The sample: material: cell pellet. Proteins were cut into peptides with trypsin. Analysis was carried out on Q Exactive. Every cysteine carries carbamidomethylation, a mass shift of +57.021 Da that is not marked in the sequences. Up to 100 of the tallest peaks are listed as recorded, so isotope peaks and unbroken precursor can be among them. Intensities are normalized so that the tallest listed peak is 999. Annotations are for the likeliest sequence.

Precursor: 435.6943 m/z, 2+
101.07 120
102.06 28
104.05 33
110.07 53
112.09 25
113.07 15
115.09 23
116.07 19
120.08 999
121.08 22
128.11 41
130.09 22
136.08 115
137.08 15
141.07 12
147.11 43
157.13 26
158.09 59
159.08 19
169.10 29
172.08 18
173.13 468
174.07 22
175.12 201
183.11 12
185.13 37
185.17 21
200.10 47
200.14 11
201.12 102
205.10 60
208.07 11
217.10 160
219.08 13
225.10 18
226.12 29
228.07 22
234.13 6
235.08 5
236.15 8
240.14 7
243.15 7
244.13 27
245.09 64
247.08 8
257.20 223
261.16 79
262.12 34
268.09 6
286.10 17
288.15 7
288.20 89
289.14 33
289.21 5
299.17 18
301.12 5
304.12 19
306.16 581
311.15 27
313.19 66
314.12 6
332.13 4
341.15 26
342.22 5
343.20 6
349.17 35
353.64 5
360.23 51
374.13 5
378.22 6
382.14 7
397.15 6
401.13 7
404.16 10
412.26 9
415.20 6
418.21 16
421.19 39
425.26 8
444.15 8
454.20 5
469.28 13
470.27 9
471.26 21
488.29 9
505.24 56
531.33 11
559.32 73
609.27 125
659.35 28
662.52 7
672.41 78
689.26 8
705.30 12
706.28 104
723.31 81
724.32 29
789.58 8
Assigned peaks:
y1 175.12
y2 306.16
y3 421.19
y5 609.27
y6 723.31
b2 262.12
y1-NH3 158.09
y2-H2O 288.15
y2-NH3 289.14
y3-NH3 404.16
y6-H2O 705.30
y6-NH3 706.28
y6-NH3++ 353.64
b2-NH3 245.09
b3-NH3 332.13
a2 234.13
int. DM-CO 219.08
int. DM 247.08
int. STD-H2O 286.10
int. STD 304.12
Imm-M 104.05
Imm-R-NH3 112.09
Imm-F 120.08
Imm-F isotope 121.08
Suggested sequence: FNSTDMR
Match confidence: 0.99
Precursor mass error: +4.5 ppm | Share of listed intensity explained: 48% | Cleavages seen: 5 of 6 | Measured neutral mass: 869.374 Da | Stretches of unproven order: S3-T4